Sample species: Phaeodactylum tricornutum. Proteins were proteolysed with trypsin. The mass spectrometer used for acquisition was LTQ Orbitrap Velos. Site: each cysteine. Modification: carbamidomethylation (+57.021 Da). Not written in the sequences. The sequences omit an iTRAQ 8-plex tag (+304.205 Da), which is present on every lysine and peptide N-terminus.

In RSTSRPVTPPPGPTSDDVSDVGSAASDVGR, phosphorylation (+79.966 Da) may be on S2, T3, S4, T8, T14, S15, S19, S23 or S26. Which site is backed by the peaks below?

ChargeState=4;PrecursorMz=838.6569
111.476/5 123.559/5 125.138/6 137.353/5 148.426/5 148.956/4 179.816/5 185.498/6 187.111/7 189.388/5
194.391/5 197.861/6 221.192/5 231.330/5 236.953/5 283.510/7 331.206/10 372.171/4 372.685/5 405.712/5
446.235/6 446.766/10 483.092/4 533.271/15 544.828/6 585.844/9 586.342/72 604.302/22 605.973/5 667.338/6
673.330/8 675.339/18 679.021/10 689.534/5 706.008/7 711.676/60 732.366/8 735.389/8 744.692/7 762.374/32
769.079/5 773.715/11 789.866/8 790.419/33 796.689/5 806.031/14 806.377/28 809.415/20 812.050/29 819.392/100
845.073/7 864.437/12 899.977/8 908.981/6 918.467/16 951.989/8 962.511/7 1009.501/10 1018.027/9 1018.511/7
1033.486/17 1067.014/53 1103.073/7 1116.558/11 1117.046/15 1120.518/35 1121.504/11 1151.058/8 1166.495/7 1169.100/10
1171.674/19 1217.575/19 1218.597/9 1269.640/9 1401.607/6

Take b_5++ at 446.766 and b_7++ at 544.828: this evidence fits T8 and not S4. T8, not T3, is consistent with b_5++ at 446.766 and b_7++ at 544.828. The ion evidence from b_5++ at 446.766 and b_7++ at 544.828 matches a modified T8 and not a modification on S2. The peptide is RSTSRPVT[Phospho]PPPGPTSDDVSDVGSAASDVGR, with the modification on T8.

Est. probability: 90%
Ion assignments: 331.206 y_3 +VGR | 446.235 y_4 +D | 533.271 y_5 +S | 604.302 y_6 +A | 675.339 y_7 +A | 762.374 y_8 +S | 819.392 y_9 +G | 918.467 y_10 +V | 1033.486 y_11 +D | 1120.518 y_12 +S | 446.766 b_5++ | 544.828 b_7++ +PV | 1269.640 b_8 +T[Phospho] | 809.415 b_12++ | 951.989 b_15++ +PTS | 1009.501 b_16++ +D | 673.330 b_16+++ | 1067.014 b_17++ +D | 711.676 b_17+++ | 1116.558 b_18++ +V | 744.692 b_18+++ | 773.715 b_19+++ +S | 1217.575 b_20++ +D | 812.050 b_20+++ | 845.073 b_21+++ +V | 372.685 y_8-H2O++ | 1171.674 b_8-H3PO4 | 586.342 b_8-H3PO4++ | 1018.027 b_17-H3PO4++ | 1151.058 b_19-H2O++